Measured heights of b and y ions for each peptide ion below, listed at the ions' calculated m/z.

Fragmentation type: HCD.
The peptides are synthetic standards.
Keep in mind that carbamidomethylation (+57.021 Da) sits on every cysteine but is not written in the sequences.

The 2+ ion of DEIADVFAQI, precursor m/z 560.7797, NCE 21
132.102 71 y1+
245.077 100 b2+
260.160 63 y2+
331.198 40 y3+
358.161 67 b3+
429.198 31 b4+
478.266 40 y4+
544.225 40 b5+
643.293 82 b6+
763.398 36 y7+
790.362 65 b7+
861.399 48 b8+
876.483 36 y8+
989.457 29 b9+

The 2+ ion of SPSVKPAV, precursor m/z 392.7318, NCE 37
118.086 15 y1+
185.092 34 b2+
189.123 9 y2+
272.124 5 b3+
286.176 100 y3+
349.216 16 y7++
414.271 30 y4+
513.340 5 y5+
600.372 23 y6+
667.377 1 b7+

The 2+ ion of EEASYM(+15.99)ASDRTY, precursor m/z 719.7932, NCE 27
182.081 7 y1+
259.092 37 b2+
283.129 8 y2+
330.130 12 b3+
417.162 4 b4+
430.184 7 y7++
439.230 14 y3+
511.716 20 y8++
554.257 15 y4+
555.232 8 y9++
580.225 5 b5+
590.751 9 y10++
641.289 58 y5+
712.326 100 y6+
727.260 3 b6+
798.297 2 b7+
859.361 91 y7+
1022.425 45 y8+
1109.457 58 y9+
1156.458 3 b10+
1180.494 38 y10+